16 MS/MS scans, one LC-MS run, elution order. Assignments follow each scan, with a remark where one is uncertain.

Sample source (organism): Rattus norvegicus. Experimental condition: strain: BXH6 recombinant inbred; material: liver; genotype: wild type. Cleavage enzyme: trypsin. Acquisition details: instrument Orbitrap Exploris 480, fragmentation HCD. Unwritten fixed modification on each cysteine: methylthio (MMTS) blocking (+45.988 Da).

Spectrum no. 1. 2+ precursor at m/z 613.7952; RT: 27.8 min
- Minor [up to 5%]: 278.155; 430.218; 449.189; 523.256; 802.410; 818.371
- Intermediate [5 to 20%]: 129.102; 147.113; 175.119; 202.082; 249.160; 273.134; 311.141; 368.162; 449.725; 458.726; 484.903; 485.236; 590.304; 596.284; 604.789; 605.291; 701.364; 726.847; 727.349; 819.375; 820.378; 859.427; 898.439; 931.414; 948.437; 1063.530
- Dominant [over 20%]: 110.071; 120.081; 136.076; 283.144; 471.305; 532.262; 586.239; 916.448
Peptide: YFGGTDDPAKR
Estimated confidence: 99%
Precursor mass error: +2.5 ppm | Protein: Carboxylesterase 1D (Ces1d, P16303) | Observed mass: 1225.576 Da
Interpreted peaks: 120.081 immonium F, 136.076 immonium Y, 175.119 y1+, 283.144 a2+, 311.141 b2+, 368.162 b3+, 430.218 y8++, 449.725 y9-H2O++, 458.726 y9++, 471.305 y4+, 523.256 y10-H2O++, 532.262 y10++, 604.789 p-H2O++, 605.291 p-NH3++, 701.364 y6+, 802.410 y7+, 859.427 y8+, 898.439 y9-H2O+, 916.448 y9+, 1063.530 y10+

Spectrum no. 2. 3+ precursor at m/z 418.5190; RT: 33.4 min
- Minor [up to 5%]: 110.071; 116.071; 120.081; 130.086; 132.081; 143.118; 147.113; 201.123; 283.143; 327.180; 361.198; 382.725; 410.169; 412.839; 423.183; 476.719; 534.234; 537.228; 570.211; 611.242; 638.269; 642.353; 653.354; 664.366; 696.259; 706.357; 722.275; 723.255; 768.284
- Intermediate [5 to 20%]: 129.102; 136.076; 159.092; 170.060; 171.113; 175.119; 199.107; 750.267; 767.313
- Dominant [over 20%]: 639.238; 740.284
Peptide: WDGKETNCVR
Estimated confidence: 90%
Precursor mass error: +1.8 ppm | Protein: Fatty acid-binding protein, brain (Fabp7, P55051) | Observed mass: 1252.535 Da
Interpreted peaks: 159.092 immonium W, 175.119 y1+, 412.839 p-NH3+++, 423.183 y3+, 476.719 y8++, 534.234 y9++, 537.228 y4+, 638.269 y5+, 767.313 y6+

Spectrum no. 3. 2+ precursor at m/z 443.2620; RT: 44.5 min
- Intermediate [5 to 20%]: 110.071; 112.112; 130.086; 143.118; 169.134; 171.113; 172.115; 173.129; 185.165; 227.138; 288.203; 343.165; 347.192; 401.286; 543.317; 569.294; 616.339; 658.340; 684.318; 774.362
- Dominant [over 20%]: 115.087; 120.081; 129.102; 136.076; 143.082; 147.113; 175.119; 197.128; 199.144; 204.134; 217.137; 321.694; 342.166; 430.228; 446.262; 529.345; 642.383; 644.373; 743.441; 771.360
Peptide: AAVDQIIR
Estimated confidence: 99%
Precursor mass error: +1.7 ppm | Protein: NADPH-dependent 3-demethoxyubiquinone 3-hydroxylase, mitochondrial (Coq7, Q63619) | Observed mass: 884.509 Da
Interpreted peaks: 115.087 a2+, 143.082 b2+, 175.119 y1+, 288.203 y2+, 401.286 y3+, 529.345 y4+, 644.373 y5+, 743.441 y6+

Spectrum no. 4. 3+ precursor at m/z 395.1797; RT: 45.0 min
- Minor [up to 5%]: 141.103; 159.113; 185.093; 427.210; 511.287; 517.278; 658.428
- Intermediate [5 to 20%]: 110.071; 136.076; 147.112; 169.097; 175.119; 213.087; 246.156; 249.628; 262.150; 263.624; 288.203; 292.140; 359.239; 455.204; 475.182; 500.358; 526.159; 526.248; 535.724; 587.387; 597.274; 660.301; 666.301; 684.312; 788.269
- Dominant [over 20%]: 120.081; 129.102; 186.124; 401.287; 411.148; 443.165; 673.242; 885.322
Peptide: LGKPDFDCSR
Estimated confidence: 99%
Precursor mass error: +0.9 ppm | Protein: FAD-linked sulfhydryl oxidase ALR (Gfer, Q63042) | Observed mass: 1182.517 Da
Interpreted peaks: 120.081 immonium F, 141.103 b3-H2O++, 175.119 y1+, 185.093 int(PD-CO), 186.124 int(GK), 213.087 int(PD), 262.150 y2+, 411.148 y3+, 443.165 y7++, 475.182 int(PDFD), 511.287 b5+, 535.724 y9++, 673.242 y5+, 788.269 y6+, 885.322 y7+

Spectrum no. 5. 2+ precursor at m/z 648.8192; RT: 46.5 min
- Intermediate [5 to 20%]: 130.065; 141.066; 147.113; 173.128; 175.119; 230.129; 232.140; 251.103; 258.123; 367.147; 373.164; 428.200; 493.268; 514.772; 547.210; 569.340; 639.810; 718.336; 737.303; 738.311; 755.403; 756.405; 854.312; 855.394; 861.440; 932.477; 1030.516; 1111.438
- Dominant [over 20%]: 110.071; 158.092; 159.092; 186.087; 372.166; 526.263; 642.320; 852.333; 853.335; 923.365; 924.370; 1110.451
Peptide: SGTPVHCPSPIR
Estimated confidence: 90%
Precursor mass error: +9.5 ppm | Protein: BAG family molecular chaperone regulator 3 (Bag3, A6IA08) | Observed mass: 1295.624 Da
Interpreted peaks: 110.071 immonium H, 158.092 y1-NH3+, 175.119 y1+, 428.200 y7++, 526.263 y9++, 569.340 y5+, 639.810 p-H2O++, 718.336 y6+, 855.394 y7+
Another precursor seems to contribute: NAWADNANACAK/2 at m/z 647.77, with 147.113 y1+, 186.087 b2+, 367.147 y3+, 372.166 b3+, 737.303 y7+, 852.333 y8+, 923.365 y9+

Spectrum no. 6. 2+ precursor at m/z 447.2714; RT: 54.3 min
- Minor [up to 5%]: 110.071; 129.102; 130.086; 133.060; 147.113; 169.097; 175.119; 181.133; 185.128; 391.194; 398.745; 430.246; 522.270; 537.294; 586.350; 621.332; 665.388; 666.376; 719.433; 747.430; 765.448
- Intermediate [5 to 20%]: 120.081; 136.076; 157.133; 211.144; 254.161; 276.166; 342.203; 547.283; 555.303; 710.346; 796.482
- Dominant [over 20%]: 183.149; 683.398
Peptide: not identified
Observed mass: 892.528 Da

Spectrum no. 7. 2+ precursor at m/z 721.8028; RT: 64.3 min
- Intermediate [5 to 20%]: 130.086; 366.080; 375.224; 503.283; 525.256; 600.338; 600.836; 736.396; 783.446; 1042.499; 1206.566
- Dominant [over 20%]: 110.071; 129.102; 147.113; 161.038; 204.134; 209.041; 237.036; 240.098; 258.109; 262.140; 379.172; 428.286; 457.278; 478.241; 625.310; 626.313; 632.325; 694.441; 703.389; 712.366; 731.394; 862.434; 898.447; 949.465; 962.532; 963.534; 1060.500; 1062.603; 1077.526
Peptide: SCEQSMVEQLDK
Estimated confidence: 99%
Precursor mass error: +1.6 ppm | Protein: BRCA2 and CDKN1A interacting protein (Bccip, D3ZB65) | Observed mass: 1441.591 Da
Interpreted peaks: 129.102 y1-H2O+, 130.086 y1-NH3+, 147.113 y1+, 209.041 a2+, 237.036 b2+, 262.140 y2+, 366.080 b3+, 375.224 y3+, 503.283 y4+, 632.325 y5+, 731.394 y6+, 862.434 y7+, 949.465 y8+, 1060.500 y9-NH3+, 1077.526 y9+, 1206.566 y10+

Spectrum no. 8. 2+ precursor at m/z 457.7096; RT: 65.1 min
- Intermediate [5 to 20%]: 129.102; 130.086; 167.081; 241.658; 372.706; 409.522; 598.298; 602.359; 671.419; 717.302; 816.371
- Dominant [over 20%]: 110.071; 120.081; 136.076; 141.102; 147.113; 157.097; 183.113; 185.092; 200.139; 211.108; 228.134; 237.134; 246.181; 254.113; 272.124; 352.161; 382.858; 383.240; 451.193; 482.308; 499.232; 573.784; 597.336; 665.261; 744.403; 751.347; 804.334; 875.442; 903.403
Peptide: YCDNLLK
Estimated confidence: 90%
Precursor mass error: +1.0 ppm | Observed mass: 913.405 Da
Interpreted peaks: 129.102 y1-H2O+, 130.086 y1-NH3+, 136.076 immonium Y, 147.113 y1+, 602.359 y5+, 751.347 y6+

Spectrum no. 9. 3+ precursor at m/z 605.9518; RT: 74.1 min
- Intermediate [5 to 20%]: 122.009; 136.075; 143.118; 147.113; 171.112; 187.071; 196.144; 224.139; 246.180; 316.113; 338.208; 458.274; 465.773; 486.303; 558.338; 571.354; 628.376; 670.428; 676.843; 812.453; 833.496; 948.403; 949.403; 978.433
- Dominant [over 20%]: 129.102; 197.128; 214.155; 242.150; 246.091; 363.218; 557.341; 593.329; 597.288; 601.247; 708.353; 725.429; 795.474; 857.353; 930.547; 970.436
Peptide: GLCSGPGAGEESPAATLPR
Estimated confidence: 90%
Precursor mass error: +2.4 ppm | Protein: Membrane-associated progesterone receptor component 2 (Pgrmc2, Q5XIU9) | Observed mass: 1814.834 Da
Interpreted peaks: 143.118 a2+, 171.112 b2+, 363.218 y7++, 486.303 y4+, 557.341 y5+, 628.376 y6+, 676.843 y14++, 725.429 y7+, 812.453 y8+
Another precursor seems to contribute: QLICDPSYVK/2 at m/z 606.29, with 147.113 y1+, 242.150 b2+, 246.180 y2+, 593.329 y5+, 708.353 y6+, 857.353 y7+, 970.436 y8+

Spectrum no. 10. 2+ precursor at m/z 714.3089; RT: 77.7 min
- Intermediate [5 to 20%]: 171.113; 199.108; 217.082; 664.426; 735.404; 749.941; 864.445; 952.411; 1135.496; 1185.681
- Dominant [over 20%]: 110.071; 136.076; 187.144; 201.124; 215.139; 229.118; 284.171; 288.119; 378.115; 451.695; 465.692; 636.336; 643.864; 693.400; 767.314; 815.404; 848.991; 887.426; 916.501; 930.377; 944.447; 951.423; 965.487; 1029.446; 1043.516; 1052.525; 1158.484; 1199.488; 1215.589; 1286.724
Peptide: VECVGDDIAWM(+15.99)K
Estimated confidence: 90%
Precursor mass error: +7.1 ppm | Protein: Phosphoenolpyruvate carboxykinase, cytosolic [GTP] (Pck1, P07379) | Observed mass: 1426.603 Da
Interpreted peaks: 201.124 a2+, 229.118 b2+, 378.115 b3+, 887.426 y8-CH4SO+, 930.377 b9-H2O+, 951.423 y8+, 1135.496 y10-CH4SO+, 1199.488 y10+

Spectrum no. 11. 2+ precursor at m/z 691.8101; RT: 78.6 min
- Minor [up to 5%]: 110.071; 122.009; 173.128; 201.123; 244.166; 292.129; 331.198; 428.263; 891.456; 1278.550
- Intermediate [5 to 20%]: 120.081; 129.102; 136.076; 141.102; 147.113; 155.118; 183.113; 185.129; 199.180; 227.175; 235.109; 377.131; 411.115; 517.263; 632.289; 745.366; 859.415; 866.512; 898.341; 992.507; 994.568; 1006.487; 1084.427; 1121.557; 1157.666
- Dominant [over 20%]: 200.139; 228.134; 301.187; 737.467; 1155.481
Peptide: NICFNIDSEPGK
Estimated confidence: 99%
Precursor mass error: +3.6 ppm | Observed mass: 1381.606 Da
Interpreted peaks: 120.081 immonium F, 129.102 y1-H2O+, 147.113 y1+, 200.139 a2+, 228.134 b2+, 301.187 y3+, 377.131 b3+, 411.115 int(CFN), 517.263 y5+, 632.289 y6+, 745.366 y7+, 859.415 y8+, 1006.487 y9+, 1155.481 y10+

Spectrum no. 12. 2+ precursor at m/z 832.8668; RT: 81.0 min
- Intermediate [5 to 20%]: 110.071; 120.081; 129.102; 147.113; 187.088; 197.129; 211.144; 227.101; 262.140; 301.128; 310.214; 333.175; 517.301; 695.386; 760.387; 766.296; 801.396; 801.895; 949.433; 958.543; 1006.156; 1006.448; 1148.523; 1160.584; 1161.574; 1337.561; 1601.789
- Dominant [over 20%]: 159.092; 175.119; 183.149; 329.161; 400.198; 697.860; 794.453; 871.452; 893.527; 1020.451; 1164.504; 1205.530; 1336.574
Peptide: AAWMGQCPEQALADK
Estimated confidence: 99%
Precursor mass error: +2.0 ppm | Observed mass: 1663.719 Da
Interpreted peaks: 129.102 y1-H2O+, 147.113 y1+, 159.092 immonium W, 227.101 int(PE), 262.140 y2+, 329.161 b3+, 333.175 y3+, 517.301 y5+, 871.452 y8+, 1020.451 y9+, 1205.530 y11+, 1336.574 y12+

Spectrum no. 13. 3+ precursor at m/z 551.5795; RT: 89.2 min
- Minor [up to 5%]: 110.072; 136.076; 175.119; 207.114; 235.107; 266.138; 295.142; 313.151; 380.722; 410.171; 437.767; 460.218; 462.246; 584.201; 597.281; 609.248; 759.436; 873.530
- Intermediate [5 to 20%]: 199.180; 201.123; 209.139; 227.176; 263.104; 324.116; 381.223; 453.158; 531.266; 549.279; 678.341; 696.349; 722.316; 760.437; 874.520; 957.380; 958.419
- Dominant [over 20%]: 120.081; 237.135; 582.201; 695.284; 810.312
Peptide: HVPGASFFDIEECR
Estimated confidence: 99%
Precursor mass error: +2.6 ppm | Protein: Thiosulfate sulfurtransferase (Tst, P24329) | Observed mass: 1651.717 Da
Interpreted peaks: 110.072 immonium H, 120.081 immonium F, 175.119 y1+, 207.114 int(SF-CO), 209.139 a2+, 235.107 int(SF), 237.135 b2+, 263.104 int(FD), 266.138 b6-H2O++, 295.142 int(FF), 313.151 int(PGAS), 324.116 y2+, 410.171 int(FFD), 453.158 y3+, 460.218 int(PGASF), 462.246 b5+, 531.266 b6-H2O+, 549.279 b6+, 582.201 y4+, 678.341 b7-H2O+, 695.284 y5+, 696.349 b7+, 810.312 y6+, 957.380 y7+

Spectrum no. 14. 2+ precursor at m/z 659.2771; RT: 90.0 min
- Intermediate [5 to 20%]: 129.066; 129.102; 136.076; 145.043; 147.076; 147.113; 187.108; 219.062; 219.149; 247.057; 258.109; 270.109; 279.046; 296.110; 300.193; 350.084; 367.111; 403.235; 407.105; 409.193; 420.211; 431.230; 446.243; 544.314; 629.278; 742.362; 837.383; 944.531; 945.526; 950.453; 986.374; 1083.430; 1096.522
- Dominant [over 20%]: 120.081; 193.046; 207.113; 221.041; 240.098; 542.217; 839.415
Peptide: SFPCFDEPAMK
Estimated confidence: 90%
Precursor mass error: +11.9 ppm | Protein: Aminopeptidase N (Anpep, P15684) | Observed mass: 1316.540 Da
Interpreted peaks: 120.081 immonium F, 129.102 y1-H2O+, 147.113 y1+, 207.113 a2+, 446.243 y4+, 542.217 y9++, 837.383 y7+, 986.374 y8+, 1083.430 y9+
Another precursor seems to contribute: ACEQPLGYICK/2 at m/z 658.78, with 221.041 b2+, 296.110 y2+, 350.084 b3+, 409.193 y3+, 629.278 y5+, 742.362 y6+, 839.415 y7+, 1096.522 y9+

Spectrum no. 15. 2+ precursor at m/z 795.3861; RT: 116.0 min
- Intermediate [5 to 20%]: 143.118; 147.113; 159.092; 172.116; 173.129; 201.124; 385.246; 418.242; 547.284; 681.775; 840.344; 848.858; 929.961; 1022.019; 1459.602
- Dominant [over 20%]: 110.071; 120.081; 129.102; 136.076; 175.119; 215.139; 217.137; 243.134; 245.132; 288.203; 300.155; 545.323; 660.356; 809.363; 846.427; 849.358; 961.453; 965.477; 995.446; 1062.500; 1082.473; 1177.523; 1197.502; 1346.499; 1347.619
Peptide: LEGLDTDWDALWR
Estimated confidence: 99%
Precursor mass error: +3.4 ppm | Observed mass: 1588.758 Da
Interpreted peaks: 159.092 immonium W, 175.119 y1+, 215.139 a2+, 243.134 b2+, 300.155 b3+, 545.323 y4+, 846.427 y6+, 961.453 y7+, 1062.500 y8+, 1177.523 y9+
Another precursor seems to contribute: MLCDSWCIEAATR/2 at m/z 795.82, with 245.132 b2+, 418.242 y4+, 547.284 y5+, 809.363 y7+, 995.446 y8+, 1082.473 y9+, 1197.502 y10+, 1346.499 y11+

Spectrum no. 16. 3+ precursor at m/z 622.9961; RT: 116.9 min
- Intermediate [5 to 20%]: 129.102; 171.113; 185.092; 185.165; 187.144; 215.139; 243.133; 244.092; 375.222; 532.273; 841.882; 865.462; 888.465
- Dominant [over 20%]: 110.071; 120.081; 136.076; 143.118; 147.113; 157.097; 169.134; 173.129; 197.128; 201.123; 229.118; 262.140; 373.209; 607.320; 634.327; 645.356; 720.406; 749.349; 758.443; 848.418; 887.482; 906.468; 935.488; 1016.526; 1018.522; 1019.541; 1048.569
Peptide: HLQIDIEGLVDQMIDK
Estimated confidence: 99%
Precursor mass error: +5.8 ppm | Observed mass: 1865.966 Da
Interpreted peaks: 110.071 immonium H, 129.102 y1-H2O+, 143.118 int(GL-CO), 147.113 y1+, 171.113 int(GL), 201.123 int(ID-CO), 215.139 int(IE-CO), 229.118 int(ID), 243.133 int(IE), 244.092 int(DQ), 262.140 y2+, 375.222 y3+, 607.320 b5+, 634.327 y5+, 720.406 b6+, 749.349 y6+, 848.418 y7+, 865.462 y15++, 888.465 b8-H2O+, 906.468 b8+, 1018.522 y9+, 1019.541 b9+